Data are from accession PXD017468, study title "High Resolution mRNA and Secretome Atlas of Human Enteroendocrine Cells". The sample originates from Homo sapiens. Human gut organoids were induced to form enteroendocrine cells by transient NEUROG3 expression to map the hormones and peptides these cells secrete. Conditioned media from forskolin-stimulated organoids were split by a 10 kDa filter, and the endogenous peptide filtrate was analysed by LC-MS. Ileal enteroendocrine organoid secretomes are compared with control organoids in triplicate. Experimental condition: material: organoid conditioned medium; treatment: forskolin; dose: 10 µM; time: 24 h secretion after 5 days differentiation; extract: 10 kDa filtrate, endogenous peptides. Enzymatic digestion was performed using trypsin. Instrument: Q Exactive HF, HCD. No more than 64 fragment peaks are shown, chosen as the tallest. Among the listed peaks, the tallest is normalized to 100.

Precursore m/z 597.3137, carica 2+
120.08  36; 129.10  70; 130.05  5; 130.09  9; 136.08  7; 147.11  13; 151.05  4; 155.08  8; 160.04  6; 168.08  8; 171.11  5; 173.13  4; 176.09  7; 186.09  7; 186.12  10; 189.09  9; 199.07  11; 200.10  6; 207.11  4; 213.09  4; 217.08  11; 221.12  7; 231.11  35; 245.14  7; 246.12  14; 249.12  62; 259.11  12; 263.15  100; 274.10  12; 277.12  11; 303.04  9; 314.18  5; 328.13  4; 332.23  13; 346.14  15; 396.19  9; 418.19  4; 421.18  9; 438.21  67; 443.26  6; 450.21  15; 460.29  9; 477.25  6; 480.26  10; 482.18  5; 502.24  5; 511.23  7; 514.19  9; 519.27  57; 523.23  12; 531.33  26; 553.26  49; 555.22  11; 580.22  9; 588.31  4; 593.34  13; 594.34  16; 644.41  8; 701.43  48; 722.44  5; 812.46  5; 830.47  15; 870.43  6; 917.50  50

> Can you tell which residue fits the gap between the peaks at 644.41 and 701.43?
Peak-to-peak difference 57.02; matches glycine (G), residue mass 57.02.

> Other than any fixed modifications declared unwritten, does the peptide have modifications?
No.

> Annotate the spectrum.
147.11: y1, 332.23: y3, 460.29: y4, 531.33: y5, 644.41: y6, 701.43: y7, 830.47: y8, 917.50: y9, 277.12: b2, 129.10: y1-H2O, 130.09: y1-NH3, 443.26: y4-NH3, 812.46: y8-H2O, 259.11: b2-H2O, 346.14: b3-H2O, 249.12: a2, 588.31: precursor-H2O^2+, 274.10: int SEG, 314.18: int QGK, 120.08: immonium F

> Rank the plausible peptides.
EFSEGLAQGKK 99%